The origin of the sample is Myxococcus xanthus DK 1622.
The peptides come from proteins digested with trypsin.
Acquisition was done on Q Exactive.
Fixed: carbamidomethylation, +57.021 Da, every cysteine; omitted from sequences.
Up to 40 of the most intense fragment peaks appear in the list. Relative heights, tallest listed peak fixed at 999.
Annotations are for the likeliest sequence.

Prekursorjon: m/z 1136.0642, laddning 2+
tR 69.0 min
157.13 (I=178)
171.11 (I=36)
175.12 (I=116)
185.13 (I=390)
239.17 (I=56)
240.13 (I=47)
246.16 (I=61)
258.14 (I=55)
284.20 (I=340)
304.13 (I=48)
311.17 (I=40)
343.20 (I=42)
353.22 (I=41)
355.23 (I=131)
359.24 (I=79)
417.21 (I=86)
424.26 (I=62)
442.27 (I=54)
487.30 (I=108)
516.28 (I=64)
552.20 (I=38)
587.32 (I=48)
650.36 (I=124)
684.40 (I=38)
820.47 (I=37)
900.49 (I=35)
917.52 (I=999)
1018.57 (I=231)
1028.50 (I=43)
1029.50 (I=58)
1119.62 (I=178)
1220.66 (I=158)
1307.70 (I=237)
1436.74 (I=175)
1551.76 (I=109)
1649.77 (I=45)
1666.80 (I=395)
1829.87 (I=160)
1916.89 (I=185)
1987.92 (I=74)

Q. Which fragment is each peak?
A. {"a2": 157.13, "int VA": 171.11, "y1": 175.12, "b2": 185.13, "int VAS-H2O": 240.13, "y2": 246.16, "int VAS": 258.14, "b3": 284.20, "b4": 355.23, "y3": 359.24, "b5-H2O": 424.26, "b5": 442.27, "y4": 487.30, "b6-H2O": 587.32, "y5": 650.36, "y7": 820.47, "y8-NH3": 900.49, "y8": 917.52, "y9": 1018.57, "y10": 1119.62, "y11": 1220.66, "y12": 1307.70, "y13": 1436.74, "y14": 1551.76, "y15-NH3": 1649.77, "y15": 1666.80, "y16": 1829.87, "y17": 1916.89, "y18": 1987.92}

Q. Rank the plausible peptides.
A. AIVASYN(+0.98)DESTTTPGLYQLAR (very strong, 99%)